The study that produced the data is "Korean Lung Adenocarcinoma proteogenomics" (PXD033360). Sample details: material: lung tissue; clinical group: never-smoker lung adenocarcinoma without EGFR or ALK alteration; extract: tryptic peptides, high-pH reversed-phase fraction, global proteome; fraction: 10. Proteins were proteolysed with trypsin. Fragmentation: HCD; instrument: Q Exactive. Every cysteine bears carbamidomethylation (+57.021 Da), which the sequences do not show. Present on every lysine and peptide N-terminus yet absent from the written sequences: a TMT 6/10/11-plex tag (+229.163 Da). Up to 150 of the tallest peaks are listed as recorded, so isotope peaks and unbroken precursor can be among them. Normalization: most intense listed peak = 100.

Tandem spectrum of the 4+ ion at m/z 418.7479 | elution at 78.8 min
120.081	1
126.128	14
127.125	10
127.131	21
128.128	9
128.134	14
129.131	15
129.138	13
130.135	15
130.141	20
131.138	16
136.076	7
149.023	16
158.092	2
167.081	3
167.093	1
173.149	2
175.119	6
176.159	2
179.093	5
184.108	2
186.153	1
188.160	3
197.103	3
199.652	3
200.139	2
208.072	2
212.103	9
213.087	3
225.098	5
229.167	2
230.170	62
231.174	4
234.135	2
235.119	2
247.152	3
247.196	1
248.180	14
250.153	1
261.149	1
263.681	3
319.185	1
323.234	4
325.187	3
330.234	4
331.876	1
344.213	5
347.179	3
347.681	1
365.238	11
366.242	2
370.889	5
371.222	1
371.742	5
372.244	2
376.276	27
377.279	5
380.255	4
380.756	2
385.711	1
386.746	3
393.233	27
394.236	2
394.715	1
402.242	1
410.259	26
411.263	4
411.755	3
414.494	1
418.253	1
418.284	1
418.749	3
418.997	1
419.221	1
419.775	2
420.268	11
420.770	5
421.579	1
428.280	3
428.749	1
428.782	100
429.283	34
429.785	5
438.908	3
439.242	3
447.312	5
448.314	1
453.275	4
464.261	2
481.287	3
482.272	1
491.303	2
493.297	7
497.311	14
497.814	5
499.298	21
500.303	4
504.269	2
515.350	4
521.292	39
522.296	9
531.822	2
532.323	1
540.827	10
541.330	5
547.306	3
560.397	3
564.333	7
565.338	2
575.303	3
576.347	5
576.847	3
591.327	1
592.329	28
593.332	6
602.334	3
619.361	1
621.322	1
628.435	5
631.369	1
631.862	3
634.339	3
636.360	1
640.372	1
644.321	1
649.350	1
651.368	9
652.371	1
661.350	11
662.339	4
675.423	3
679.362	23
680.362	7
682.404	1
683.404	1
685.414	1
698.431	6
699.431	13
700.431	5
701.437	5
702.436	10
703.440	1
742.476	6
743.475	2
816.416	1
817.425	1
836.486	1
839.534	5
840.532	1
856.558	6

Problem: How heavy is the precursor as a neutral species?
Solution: 1670.962 Da [(m/z − 1.00728) × 4].

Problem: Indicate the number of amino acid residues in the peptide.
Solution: 10 residues in total.

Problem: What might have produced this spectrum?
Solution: YQASHPNLRK
Probability correct: 0.99

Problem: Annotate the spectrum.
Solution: 126.128 = reporter ion, 127.125 = reporter ion, 127.131 = reporter ion, 128.128 = reporter ion, 128.134 = reporter ion, 129.131 = reporter ion, 129.138 = reporter ion, 130.135 = reporter ion, 130.141 = reporter ion, 131.138 = reporter ion, 136.076 = imm. Y, 184.108 = PN-CO internal, 197.103 = SH-CO internal, 212.103 = PN internal, 225.098 = SH internal, 230.170 = intact tag, 231.174 = intact tag 13C, 235.119 = HP internal, 323.234 = y3^2, 325.187 = PNL internal, 331.876 = y6^3, 365.238 = a1, 366.242 = a1 13C, 371.742 = y4-NH3^2, 372.244 = y4-NH3^2 13C, 376.276 = y1, 377.279 = y1 13C, 380.255 = y4^2, 380.756 = y4^2 13C, 393.233 = b1, 394.236 = b1 13C, 414.494 = prec-NH3^4, 418.749 = prec^4, 418.997 = prec^4 13C, 428.782 = y5^2, 429.283 = y5^2 13C, 429.785 = y5^2 13C2, 481.287 = PNLR internal, 493.297 = a2, 497.311 = y6^2, 497.814 = y6^2 13C, 504.269 = b2-NH3, 515.350 = y2-NH3, 521.292 = b2, 522.296 = b2 13C, 531.822 = y7-H2O^2, 532.323 = y7-H2O^2 13C, 540.827 = y7^2, 541.330 = y7^2 13C, 564.333 = a3, 565.338 = a3 13C, 575.303 = b3-NH3, 576.347 = y8^2, 576.847 = y8^2 13C, 592.329 = b3, 593.332 = b3 13C, 628.435 = y3-NH3, 631.369 = y9-H2O^2, 631.862 = y9-NH3^2, 640.372 = y9^2, 651.368 = a4, 652.371 = a4 13C, 661.350 = b4-H2O, 662.339 = b4-NH3, 679.362 = b4, 680.362 = b4 13C, 742.476 = y4-NH3, 743.475 = y4-NH3 13C, 816.416 = b5, 817.425 = b5 13C, 836.486 = prec^2, 839.534 = y5-NH3, 840.532 = y5-NH3 13C, 856.558 = y5

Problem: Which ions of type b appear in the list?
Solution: b1, b2, b3, b4 and b5.